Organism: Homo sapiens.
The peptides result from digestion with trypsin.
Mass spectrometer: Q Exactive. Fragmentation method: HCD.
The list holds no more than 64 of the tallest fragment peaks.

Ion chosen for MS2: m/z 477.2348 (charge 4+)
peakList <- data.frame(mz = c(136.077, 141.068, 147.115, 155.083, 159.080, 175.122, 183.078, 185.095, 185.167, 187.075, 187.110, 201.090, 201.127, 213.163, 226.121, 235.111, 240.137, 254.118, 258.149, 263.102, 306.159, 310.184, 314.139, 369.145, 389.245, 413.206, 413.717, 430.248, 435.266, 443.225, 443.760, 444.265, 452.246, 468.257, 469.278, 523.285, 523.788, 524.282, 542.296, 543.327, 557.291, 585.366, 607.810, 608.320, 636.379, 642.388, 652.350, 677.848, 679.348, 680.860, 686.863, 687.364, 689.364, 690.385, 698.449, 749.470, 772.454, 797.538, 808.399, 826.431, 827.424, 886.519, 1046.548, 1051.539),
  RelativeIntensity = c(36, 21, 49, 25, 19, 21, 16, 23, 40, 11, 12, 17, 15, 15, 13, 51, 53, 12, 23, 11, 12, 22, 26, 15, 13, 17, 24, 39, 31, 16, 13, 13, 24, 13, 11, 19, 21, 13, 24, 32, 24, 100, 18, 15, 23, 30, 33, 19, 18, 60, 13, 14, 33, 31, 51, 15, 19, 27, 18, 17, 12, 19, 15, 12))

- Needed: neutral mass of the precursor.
  Take the m/z, subtract 1.00728, multiply what remains by 4, and you get 1904.910 Da.

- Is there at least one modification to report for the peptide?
  No, there is none to report.

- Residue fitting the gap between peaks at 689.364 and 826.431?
  The residue mass of histidine (H) is 137.059, which matches the gap of 137.067.

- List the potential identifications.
    EAADFGTTSSLHFVHMR, probability 99%

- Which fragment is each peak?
  - 689.364: y_5+
- 413.717: y_6++
- 542.296: y_4+
- 557.291: y_9++
- 175.122: y_1+
- 677.848: y_12-H2O++
- 607.810: y_10++
- 201.090: b_2+
- 826.431: y_6+
- 183.078: b_2-H2O+
- 443.225: y_3+
- 369.145: b_4-H2O+
- 524.282: y_4-H2O+
- 306.159: y_2+
- 254.118: b_3-H2O+

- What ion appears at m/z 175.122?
  You are looking at y_1+ at m/z 175.122, which corresponds to the last residue (R), charge 1+.

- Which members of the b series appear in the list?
  b2.

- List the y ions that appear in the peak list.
  y1, y2, y3, y4, y5, y6, y9 and y10.